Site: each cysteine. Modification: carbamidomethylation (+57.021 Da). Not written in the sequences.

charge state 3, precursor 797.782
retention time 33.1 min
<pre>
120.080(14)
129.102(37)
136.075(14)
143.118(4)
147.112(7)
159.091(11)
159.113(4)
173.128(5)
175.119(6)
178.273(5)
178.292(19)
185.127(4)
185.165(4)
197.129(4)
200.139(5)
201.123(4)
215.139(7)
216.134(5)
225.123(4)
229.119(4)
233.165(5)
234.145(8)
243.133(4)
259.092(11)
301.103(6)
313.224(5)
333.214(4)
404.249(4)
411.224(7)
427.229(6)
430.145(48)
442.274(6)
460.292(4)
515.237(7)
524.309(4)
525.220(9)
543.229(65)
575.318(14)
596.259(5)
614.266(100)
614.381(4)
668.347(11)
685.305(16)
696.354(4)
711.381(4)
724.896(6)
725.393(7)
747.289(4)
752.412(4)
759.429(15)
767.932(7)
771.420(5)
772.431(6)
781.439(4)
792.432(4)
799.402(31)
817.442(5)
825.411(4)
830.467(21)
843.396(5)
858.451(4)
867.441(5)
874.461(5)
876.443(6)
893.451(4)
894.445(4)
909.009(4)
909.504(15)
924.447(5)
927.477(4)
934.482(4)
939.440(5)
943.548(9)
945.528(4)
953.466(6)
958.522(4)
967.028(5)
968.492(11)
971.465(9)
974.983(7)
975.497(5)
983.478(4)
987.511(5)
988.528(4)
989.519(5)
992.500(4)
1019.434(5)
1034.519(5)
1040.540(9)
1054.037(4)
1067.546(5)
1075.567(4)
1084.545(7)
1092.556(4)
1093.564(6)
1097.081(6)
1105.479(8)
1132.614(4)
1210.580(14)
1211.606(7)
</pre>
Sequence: KALFDPVSFSKDLLAGGVAAAVSK
Confidence: 99%
Molecular formula: C110H179N27O32
Theoretical neutral mass: 2390.3209 Da
Intensity explained: 24%
Backbone bonds with an ion: 13 of 23
Protein: ADP/ATP translocase 4 (Slc25a31, Q3V132)
Organism: Mus musculus
Precursor neutral mass: 2390.324 Da
Order taken from the database: K1-A2, P6-S10, K11-D12, G16-A20
Peaks accounted for:
m/z 147.112: y1+
m/z 234.145: y2+
m/z 333.214: y3+
m/z 404.249: y4+
m/z 759.429: y9+
m/z 830.467: y10+
m/z 943.548: y11+
m/z 909.009: y19++
m/z 200.139: b2+
m/z 313.224: b3+
m/z 460.292: b4+
m/z 575.318: b5+
m/z 1092.556: b10+
m/z 668.347: b12++
m/z 724.896: b13++
m/z 781.439: b14++
m/z 129.102: y1-H2O+
m/z 216.134: y2-H2O+
m/z 442.274: b4-H2O+
m/z 987.511: b9-H2O+
m/z 988.528: b9-NH3+
m/z 1075.567: b10-NH3+
m/z 772.431: b14-H2O++
m/z 120.080: Imm-F
m/z 725.393: b13++ iso1

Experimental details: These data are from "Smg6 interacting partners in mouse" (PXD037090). Biological source: Mus musculus. Sample details: material: chromatoid body from testis; genotype: control (Smg6 floxed, Ngn3-Cre negative); extract: DDX4 immunoprecipitation (chromatoid body isolation). The peptides result from digestion with trypsin. Spectra from LTQ Orbitrap Elite, fragmentation method HCD.